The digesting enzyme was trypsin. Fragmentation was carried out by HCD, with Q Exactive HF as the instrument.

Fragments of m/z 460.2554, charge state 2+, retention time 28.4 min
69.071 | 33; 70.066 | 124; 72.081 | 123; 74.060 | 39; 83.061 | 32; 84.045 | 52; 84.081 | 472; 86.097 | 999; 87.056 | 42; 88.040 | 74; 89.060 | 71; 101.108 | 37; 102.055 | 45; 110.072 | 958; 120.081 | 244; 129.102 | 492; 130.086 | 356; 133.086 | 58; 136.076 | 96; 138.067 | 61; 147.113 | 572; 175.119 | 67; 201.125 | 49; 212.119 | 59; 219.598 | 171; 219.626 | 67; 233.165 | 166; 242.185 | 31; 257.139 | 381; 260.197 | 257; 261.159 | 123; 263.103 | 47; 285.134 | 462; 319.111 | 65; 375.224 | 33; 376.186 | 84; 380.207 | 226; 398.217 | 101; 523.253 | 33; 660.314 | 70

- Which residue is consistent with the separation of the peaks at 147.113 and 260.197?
  Peak-to-peak difference 113.084; matches leucine or isoleucine (L/I), residue mass 113.084.

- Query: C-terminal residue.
  Lysine, written K.

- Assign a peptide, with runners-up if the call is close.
  * HFIFDIK, 98%

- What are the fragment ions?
  84.081 immonium K-NH3, 86.097 immonium L/I, 88.040 immonium D, 101.108 immonium K, 110.072 immonium H, 120.081 immonium F, 129.102 y1-H2O, 130.086 y1-NH3, 147.113 y1, 233.165 FI-CO internal, 242.185 y2-H2O, 257.139 a2, 260.197 y2, 261.159 FI internal, 263.103 FD internal, 285.134 b2, 375.224 y3, 376.186 IFD internal, 380.207 b3-H2O, 398.217 b3, 523.253 FIFD internal, 660.314 b5

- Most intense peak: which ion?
  Identity of m/z 86.097: immonium L/I - the immonium ion of leucine or isoleucine.

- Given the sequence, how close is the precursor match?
  Referenced to the computed m/z of 460.2554, the error is -0.1 ppm.

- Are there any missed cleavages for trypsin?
  Missed sites: 0.